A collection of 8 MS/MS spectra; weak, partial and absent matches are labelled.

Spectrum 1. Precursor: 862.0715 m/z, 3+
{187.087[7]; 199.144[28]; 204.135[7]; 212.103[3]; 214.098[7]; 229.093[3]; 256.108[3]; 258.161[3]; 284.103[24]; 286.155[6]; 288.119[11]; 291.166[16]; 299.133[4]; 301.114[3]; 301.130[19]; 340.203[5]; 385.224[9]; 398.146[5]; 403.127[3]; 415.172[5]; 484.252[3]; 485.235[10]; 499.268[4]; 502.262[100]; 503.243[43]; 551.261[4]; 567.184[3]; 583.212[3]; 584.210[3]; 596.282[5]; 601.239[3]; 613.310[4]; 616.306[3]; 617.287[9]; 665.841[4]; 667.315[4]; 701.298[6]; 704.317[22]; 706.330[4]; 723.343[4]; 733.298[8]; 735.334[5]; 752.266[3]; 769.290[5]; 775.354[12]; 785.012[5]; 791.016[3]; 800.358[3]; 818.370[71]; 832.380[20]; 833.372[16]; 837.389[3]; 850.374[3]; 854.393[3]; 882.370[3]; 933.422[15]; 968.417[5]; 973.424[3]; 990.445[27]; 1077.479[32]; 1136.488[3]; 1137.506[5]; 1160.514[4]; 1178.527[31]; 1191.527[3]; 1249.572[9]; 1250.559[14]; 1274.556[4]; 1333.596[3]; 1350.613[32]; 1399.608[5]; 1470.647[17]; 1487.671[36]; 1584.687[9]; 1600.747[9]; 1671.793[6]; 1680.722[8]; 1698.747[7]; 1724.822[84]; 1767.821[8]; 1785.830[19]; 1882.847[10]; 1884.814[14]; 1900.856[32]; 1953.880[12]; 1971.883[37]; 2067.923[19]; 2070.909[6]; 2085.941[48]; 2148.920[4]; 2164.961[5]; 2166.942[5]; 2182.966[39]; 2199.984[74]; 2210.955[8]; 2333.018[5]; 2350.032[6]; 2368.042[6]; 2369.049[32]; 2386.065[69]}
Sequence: VVWNNADNAIHTATSGTGASDPNSGK
P(correct): 99%
Monoisotopic mass: 2583.1950 Da
Matched intensity: 66%
Taxon: Nitrososphaera viennensis
Precursor neutral mass: 2583.193 Da
Assignments:
- y5, 502.262
- y23, 2199.984
- y24, 2386.065
- y22, 2085.941
- y23-NH3, 2182.966
- y21, 1971.883
- y16, 1487.671
- y24-NH3, 2369.049
- y12, 1077.479
- y20, 1900.856
- y15, 1350.613
- y13, 1178.527
- b2, 199.144
- y11, 990.445
- y7, 704.317
- y9, 832.380
- int(WN), 301.130
- y22-H2O, 2067.923
- y19, 1785.830
- y16-NH3, 1470.647
- y3, 291.166
- y10, 933.422
- y8, 775.354
- y21-H2O, 1953.880
- y20-H2O, 1882.847
- y5-NH3, 485.235
- y14, 1249.572
- b3, 385.224
- y6, 617.287
- y17, 1600.747
- y19-H2O, 1767.821
- y2, 204.135
- y18, 1671.793
- int(VW), 286.155
- y24-H2O, 2368.042
- y16-H2O 2+, 735.334
- int(WNN), 415.172
- b5-NH3, 596.282
- b6-NH3, 667.315
- int(PNS), 299.133
- b4, 499.268
- y13-H2O, 1160.514
- b5, 613.310
- int(VW-CO), 258.161
- int(NN), 229.093
- int(PN), 212.103
- int(NAD), 301.114
- y15-NH3, 1333.596
- y5-H2O, 484.252
- y11-NH3, 973.424

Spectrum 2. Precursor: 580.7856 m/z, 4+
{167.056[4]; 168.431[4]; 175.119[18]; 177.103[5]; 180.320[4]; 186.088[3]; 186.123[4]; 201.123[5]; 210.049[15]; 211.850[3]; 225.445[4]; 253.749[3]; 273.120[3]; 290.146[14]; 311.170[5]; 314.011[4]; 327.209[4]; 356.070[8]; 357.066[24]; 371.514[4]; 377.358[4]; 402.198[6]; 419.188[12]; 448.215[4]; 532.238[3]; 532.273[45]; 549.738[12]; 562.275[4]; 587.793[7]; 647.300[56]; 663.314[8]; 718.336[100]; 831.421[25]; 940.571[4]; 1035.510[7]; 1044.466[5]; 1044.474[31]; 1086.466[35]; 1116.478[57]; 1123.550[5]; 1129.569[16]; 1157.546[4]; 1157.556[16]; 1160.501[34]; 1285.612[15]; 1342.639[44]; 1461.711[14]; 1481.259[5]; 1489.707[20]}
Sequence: GKTDYHIDNIQGFIADLEDR
P(correct): 99%
Monoisotopic mass: 2319.1131 Da
Matched intensity: 63%
Taxon: Nitrososphaera viennensis
Precursor neutral mass: 2319.113 Da
Assignments:
- y6, 718.336
- y5, 647.300
- y4, 532.273
- b12, 1342.639
- b9, 1044.474
- y7, 831.421
- b13, 1489.707
- y1, 175.119
- b10, 1157.556
- a10, 1129.569
- b11, 1285.612
- y2, 290.146
- a13, 1461.711
- y3, 419.188
- b12-NH3 2+, 663.314
- y9, 1035.510
- b4, 402.198
- b12 3+, 448.215
- b2, 186.123
- y2-NH3, 273.120
- int(QG), 186.088

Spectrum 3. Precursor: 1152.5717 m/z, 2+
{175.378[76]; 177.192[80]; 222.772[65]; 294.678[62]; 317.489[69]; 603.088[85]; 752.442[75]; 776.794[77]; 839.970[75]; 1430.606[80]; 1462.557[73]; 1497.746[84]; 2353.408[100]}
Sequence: GFSDITSVTGTLSLPSGFTSSSR
P(correct): 60%
Precursor neutral mass: 2303.129 Da
Assignments:
- y15, 1497.746

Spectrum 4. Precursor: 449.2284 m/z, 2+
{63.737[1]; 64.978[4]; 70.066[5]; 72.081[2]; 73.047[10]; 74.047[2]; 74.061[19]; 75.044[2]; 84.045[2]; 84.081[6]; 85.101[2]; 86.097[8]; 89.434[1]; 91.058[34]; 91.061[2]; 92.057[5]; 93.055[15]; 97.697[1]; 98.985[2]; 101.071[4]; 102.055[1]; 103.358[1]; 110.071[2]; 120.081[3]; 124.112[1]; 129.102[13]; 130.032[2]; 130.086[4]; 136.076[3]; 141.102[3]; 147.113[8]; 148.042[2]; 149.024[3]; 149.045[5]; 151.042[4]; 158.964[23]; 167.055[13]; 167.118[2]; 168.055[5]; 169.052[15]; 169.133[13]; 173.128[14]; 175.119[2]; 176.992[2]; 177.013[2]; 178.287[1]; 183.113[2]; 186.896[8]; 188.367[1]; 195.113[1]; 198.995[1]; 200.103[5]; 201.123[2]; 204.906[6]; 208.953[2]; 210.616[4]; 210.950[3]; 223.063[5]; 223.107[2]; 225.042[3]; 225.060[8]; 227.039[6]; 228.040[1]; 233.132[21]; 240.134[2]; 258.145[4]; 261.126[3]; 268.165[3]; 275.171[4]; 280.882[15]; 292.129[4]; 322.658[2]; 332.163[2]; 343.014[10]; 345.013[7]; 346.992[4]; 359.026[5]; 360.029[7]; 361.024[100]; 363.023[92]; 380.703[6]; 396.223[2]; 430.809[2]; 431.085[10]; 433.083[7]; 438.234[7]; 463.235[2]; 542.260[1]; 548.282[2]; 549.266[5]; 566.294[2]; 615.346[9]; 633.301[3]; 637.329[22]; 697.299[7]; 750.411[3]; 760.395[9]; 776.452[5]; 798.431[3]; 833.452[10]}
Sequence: M(+15.99)IAQYQK
P(correct): 90%
Monoisotopic mass: 896.4426 Da
Matched intensity: 17%
Taxon: Nitrososphaera viennensis
Precursor neutral mass: 896.442 Da
Assignments:
- y5, 637.329
- a2, 233.132
- y1-H2O, 129.102
- y1, 147.113
- immonium L/I, 86.097
- y3, 438.234
- immonium K-NH3, 84.081
- y4-NH3, 549.266
- y2, 275.171
- y1-NH3, 130.086
- y2-NH3, 258.145
- immonium Q, 101.071
- b2, 261.126
- immonium Y, 136.076
- y6, 750.411
- b3-CH4SO, 268.165
- b3, 332.163
- y4, 566.294
- y4-H2O, 548.282
- b4-CH4SO, 396.223
- immonium Q-NH3, 84.045

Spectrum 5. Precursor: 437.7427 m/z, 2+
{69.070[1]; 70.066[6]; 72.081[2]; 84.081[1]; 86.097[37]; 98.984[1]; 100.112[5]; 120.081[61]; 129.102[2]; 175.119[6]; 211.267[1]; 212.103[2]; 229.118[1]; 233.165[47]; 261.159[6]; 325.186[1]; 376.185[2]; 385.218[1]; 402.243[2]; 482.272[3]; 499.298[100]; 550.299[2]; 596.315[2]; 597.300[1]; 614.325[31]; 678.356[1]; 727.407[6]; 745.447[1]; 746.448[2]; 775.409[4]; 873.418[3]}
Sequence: FIDPNLR
P(correct): 99%
Monoisotopic mass: 873.4709 Da
Matched intensity: 92%
Taxon: Nitrososphaera viennensis
Precursor neutral mass: 873.471 Da
Assignments:
- y4, 499.298
- immonium F, 120.081
- a2, 233.165
- immonium L/I, 86.097
- y5, 614.325
- b2, 261.159
- immonium P, 70.066
- y6, 727.407
- y1, 175.119
- y4-NH3, 482.272
- y3, 402.243
- b3, 376.185
- int(PN), 212.103
- y5-H2O, 596.315
- int(PNL), 325.186
- int(ID), 229.118
- y5-NH3, 597.300
- y3-NH3, 385.218

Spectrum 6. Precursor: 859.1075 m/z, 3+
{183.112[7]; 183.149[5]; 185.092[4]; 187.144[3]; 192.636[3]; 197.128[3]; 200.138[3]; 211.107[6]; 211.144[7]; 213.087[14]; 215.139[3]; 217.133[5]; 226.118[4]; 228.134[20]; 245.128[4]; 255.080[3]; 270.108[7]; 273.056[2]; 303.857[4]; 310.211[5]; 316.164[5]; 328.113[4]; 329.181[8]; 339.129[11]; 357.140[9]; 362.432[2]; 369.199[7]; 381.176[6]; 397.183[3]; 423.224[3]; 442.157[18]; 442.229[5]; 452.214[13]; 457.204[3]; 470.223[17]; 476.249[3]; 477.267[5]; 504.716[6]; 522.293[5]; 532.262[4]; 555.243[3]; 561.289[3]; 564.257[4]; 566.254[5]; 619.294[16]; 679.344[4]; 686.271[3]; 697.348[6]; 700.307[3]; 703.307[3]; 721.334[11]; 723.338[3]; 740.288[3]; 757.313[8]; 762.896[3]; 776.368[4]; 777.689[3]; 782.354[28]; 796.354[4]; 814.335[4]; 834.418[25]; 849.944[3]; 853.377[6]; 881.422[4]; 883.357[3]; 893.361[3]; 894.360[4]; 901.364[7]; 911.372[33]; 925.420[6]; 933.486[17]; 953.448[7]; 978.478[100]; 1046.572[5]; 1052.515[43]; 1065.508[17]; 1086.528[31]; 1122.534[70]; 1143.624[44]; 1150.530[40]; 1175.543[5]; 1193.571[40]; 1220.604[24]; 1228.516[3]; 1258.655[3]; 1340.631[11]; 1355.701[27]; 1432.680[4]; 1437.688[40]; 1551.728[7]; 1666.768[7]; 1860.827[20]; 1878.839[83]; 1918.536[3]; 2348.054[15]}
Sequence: GPYQVHVDGVPAPDPLVIEDTQTK
P(correct): 90%
Monoisotopic mass: 2574.2966 Da
Matched intensity: 19%
Taxon: Nitrososphaera viennensis
Precursor neutral mass: 2574.301 Da
Assignments:
- y10, 1143.624
- b10, 1052.515
- y12, 1355.701
- y7, 834.418
- b12, 1220.604
- y8, 933.486
- y6, 721.334
- b9, 953.448
- y4, 477.267
- y9, 1046.572
- b14, 1432.680
- y11, 1258.655

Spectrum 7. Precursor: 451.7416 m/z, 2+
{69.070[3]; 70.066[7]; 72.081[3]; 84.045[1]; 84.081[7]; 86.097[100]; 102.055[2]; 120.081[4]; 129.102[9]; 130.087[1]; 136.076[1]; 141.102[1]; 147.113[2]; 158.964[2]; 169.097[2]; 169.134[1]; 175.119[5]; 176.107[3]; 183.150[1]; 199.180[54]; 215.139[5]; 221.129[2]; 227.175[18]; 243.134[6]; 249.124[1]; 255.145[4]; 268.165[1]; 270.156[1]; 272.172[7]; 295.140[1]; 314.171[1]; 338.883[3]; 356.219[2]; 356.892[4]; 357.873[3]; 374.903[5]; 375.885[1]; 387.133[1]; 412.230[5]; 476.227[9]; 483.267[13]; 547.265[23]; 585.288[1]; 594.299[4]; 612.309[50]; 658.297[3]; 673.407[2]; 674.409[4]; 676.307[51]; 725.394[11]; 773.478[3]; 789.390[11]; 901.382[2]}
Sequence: ILEAGM(+15.99)PR
P(correct): 99%
Monoisotopic mass: 901.4691 Da
Matched intensity: 83%
Taxon: Nitrososphaera viennensis
Precursor neutral mass: 901.469 Da
Assignments:
- immonium L/I, 86.097
- a2, 199.180
- y6, 676.307
- y6-CH4SO, 612.309
- y5, 547.265
- b2, 227.175
- y5-CH4SO, 483.267
- y7-CH4SO, 725.394
- y7, 789.390
- y4, 476.227
- immonium P, 70.066
- y2, 272.172
- int(LE), 243.134
- int(LE-CO), 215.139
- y1, 175.119
- y4-CH4SO, 412.230
- y2-NH3, 255.145
- y6-H2O, 658.297
- immonium E, 102.055
- b3, 356.219
- immonium E-H2O, 84.045
- int(LEA), 314.171

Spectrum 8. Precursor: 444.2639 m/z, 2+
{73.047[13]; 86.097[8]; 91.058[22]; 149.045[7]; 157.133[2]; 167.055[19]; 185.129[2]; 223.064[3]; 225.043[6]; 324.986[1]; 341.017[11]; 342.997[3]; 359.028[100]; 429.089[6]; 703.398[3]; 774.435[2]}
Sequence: IAADVASIK
P(correct): 90%
Monoisotopic mass: 886.5124 Da
Matched intensity: 8%
Taxon: Nitrososphaera viennensis
Precursor neutral mass: 886.513 Da
Assignments:
- immonium L/I, 86.097
- y7, 703.398
- a2, 157.133
- y8, 774.435
- b2, 185.129

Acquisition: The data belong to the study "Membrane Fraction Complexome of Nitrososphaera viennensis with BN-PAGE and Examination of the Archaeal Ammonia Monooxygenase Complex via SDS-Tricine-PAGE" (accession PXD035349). Organism of origin: Nitrososphaera viennensis EN76. The study characterises the membrane protein complexes of the ammonia-oxidizing archaeon Nitrososphaera viennensis to determine the subunit composition of the ammonia monooxygenase (AMO) complex. Membrane proteins from bioreactor-grown cells were separated by blue native PAGE, and gel bands were analysed by proteomics. The main AMO band was further resolved by SDS-Tricine-PAGE, and an AmoC band was digested with trypsin, chymotrypsin or GluC to distinguish AmoC homologs. Enzyme: trypsin. Note that the instrument was Q Exactive HF. Fragment peaks have been charge-reduced to 1+ wherever their charge could be determined.